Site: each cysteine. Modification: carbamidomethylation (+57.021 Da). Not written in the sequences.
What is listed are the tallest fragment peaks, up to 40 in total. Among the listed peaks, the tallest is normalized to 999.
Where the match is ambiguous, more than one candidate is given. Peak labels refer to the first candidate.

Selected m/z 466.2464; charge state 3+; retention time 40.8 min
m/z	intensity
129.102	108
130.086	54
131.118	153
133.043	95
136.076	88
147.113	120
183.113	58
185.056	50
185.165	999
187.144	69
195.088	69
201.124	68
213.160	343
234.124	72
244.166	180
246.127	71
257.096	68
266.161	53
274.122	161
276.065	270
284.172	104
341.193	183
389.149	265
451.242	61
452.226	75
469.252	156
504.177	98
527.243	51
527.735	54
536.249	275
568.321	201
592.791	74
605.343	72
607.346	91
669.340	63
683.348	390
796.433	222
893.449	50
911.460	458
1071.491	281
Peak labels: 185.165 -> a2+; 911.460 -> y8+; 683.348 -> y6+; 213.160 -> b2+; 1071.491 -> y9+; 536.249 -> y9++; 276.065 -> internal CD; 389.149 -> internal ICD; 796.433 -> y7+; 568.321 -> y5+; 341.193 -> y3+; 274.122 -> internal IC; 469.252 -> y4+; 147.113 -> y1+; 129.102 -> y1-H2O+; 284.172 -> y2+; 504.177 -> internal CDID; 133.043 -> imm(C(cam)); 452.226 -> y4-NH3+; 592.791 -> y10++; 246.127 -> internal IC-CO; 195.088 -> internal GH; 451.242 -> y4-H2O+; 527.735 -> y9-NH3++; 130.086 -> y1-NH3+; 266.161 -> y2-H2O+; 527.243 -> y9-H2O++; 893.449 -> y8-H2O+
Peptide matches:
  LVICDIDVQGHK: 99%
Chemical formula: C60H101N17O19S
Monoisotopic mass: 1395.7180 Da
Error: -0.5 ppm
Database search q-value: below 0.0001
From protein: Guanylate kinase (gmk, A0AA86ALK0)
Position in protein: 89-100
Organism: Sulfurospirillum multivorans
Precursor neutral mass: 1395.717 Da

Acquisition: The study's record names Sulfurospirillum multivorans and Sulfurospirillum cavolei NBRC 109482. Digestion: trypsin. Acquisition: HCD on Orbitrap Fusion.